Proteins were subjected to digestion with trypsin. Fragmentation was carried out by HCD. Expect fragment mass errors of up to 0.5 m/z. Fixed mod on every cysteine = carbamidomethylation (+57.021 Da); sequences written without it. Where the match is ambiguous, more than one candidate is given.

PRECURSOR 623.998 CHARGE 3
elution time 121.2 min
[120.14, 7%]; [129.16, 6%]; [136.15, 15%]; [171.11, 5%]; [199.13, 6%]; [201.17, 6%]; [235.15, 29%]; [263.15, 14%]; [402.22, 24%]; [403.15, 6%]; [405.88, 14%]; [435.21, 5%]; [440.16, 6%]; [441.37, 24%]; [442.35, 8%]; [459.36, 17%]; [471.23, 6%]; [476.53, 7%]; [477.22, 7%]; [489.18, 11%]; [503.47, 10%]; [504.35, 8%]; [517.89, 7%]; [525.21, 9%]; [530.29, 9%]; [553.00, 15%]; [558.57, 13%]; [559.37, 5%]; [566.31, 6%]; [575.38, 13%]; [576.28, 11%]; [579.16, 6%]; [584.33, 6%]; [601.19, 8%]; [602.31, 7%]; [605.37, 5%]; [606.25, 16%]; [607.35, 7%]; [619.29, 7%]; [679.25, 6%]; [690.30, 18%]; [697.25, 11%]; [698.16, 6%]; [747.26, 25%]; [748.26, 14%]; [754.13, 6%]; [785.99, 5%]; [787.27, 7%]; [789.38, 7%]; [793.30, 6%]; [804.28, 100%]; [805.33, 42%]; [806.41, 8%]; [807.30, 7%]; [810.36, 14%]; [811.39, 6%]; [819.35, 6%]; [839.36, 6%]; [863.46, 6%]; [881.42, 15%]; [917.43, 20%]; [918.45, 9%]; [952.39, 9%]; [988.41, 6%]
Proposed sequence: NSFRRGAGAAAGAGPGSLPR (65%)
Neutral mass: 1868.972 Da
Assignments: {"b9": 917.43, "b9 2+": 459.36, "b11 2+": 530.29, "b9 M+1": 918.45, "b7": 789.38, "immonium F": 120.14, "b10": 988.41, "y15 2+": 605.37}